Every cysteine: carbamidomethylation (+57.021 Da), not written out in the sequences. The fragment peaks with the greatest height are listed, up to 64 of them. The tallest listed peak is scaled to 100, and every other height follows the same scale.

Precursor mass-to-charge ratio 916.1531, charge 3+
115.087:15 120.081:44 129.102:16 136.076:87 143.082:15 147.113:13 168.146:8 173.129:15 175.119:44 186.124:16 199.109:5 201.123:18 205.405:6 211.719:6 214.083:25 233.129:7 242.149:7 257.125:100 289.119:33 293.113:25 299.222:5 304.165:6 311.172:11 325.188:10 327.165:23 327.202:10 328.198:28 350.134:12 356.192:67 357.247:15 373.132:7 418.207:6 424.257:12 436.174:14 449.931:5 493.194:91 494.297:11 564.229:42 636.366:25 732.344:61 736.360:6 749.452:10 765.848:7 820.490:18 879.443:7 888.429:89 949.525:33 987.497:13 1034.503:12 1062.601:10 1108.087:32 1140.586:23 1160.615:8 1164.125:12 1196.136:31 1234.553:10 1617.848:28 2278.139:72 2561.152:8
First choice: AANVISANNM(ox)KPESQLLEAIAASLFK (confidence 0.90)
Elemental formula: C120H200N32O39S; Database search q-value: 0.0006; Residues the ladder does not order: S6-L16, S23-F25
Fragment assignments:
* 147.113 = y1
* 494.297 = y4
* 636.366 = y6
* 749.452 = y7
* 820.490 = y8
* 949.525 = y9
* 1062.601 = y10
* 2278.139 = y21
* 1196.136 = y22^2
* 143.082 = b2
* 257.125 = b3
* 356.192 = b4
* 129.102 = y1-H2O
* 1164.125 = y22-CH4SO^2
* 115.087 = a2
* 328.198 = a4
* 327.202 = NVI internal
* 120.081 = F immonium

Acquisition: Biological source: Trypanosoma brucei. Experimental condition: material: cells; time: bloodstream form. Cleavage enzyme: trypsin. Spectra from Q Exactive. Charge deconvolution was applied to those fragments whose charge was readable.